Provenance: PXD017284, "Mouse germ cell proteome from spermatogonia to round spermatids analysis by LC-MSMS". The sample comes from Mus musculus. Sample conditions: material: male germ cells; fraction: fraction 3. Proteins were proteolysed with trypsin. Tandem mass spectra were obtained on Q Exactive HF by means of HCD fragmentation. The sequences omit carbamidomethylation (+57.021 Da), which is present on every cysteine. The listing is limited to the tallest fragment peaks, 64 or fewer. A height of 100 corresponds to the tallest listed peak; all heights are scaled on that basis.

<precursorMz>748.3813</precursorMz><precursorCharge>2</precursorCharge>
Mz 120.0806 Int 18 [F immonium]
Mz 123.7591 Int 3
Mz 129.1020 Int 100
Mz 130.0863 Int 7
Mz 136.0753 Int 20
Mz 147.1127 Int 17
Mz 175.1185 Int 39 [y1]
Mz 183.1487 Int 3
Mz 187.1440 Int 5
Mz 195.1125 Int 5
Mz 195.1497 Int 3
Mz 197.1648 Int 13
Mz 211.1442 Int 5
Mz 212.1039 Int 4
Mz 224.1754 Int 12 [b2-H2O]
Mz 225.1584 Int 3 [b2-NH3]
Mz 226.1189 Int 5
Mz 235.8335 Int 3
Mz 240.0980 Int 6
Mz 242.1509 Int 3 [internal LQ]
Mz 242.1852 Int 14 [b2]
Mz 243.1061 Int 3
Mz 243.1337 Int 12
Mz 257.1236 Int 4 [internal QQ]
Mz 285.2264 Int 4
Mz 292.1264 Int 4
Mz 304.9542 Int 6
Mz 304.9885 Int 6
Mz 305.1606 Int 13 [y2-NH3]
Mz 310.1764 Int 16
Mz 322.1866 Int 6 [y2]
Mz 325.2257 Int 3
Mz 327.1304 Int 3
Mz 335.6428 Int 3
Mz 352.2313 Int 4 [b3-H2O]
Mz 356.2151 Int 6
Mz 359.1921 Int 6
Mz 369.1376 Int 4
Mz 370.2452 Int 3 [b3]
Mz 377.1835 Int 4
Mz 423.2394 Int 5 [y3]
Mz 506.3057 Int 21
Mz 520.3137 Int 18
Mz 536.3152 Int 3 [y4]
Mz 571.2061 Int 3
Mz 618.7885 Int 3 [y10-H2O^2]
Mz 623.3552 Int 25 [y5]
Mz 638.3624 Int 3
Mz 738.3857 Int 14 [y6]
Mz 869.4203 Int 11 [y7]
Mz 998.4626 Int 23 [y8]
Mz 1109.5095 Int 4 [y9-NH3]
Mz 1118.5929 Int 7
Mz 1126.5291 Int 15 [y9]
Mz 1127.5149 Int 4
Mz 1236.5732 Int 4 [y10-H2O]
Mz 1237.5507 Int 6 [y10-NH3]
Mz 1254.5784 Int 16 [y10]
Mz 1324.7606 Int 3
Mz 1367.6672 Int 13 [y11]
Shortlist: {"KLQQEMDSLTFR": "99%"}
Formula: C64H106N18O21S | Calculated mass: 1494.7501 Da | Explained intensity: 44% | Cleavages seen: 11 of 11 | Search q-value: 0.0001 | Source protein: Protein phosphatase 1 regulatory subunit 21 (Ppp1r21, Q3TDD9) | Residues whose order the peaks leave open: none